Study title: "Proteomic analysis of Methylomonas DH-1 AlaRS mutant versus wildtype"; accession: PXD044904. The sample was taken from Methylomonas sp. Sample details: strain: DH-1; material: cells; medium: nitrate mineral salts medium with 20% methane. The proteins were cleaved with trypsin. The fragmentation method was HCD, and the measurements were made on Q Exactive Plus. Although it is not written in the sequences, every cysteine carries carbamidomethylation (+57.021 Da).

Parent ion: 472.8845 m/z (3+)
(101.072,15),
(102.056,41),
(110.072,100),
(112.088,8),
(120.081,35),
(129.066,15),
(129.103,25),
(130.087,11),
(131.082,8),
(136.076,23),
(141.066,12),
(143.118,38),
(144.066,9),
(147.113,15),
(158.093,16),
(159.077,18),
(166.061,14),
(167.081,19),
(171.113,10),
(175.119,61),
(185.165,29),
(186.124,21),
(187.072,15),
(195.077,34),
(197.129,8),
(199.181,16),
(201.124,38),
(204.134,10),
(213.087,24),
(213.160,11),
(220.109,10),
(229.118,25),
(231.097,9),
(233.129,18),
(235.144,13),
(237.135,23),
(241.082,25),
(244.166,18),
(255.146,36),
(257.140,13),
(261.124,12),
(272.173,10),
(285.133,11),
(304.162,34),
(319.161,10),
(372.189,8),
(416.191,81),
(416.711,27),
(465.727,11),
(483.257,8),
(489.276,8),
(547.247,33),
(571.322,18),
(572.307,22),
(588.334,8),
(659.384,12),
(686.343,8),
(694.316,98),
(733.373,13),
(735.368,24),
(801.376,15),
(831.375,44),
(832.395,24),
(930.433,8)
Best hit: EEDLVHFNEER - near certain
Modified residues: none; Calculated monoisotopic mass: 1415.6317 Da; Error: -0.0 ppm; Explained intensity: 52%; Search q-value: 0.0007; Stretches of unproven order: E1-L4, N8-E9
Peaks accounted for: a1 at 102.056, immonium H at 110.072, immonium R-NH3 at 112.088, immonium F at 120.081, y1-NH3 at 158.093, y1 at 175.119, internal LV-CO at 185.165, internal DL-CO at 201.124, internal LV at 213.160, internal DL at 229.118, a2 at 231.097, internal VH at 237.135, b2-H2O at 241.082, internal HF-CO at 257.140, internal HF at 285.133, y2 at 304.162, y6++ at 416.191, y7++ at 465.727, y4 at 547.247, y5 at 694.316, y6 at 831.375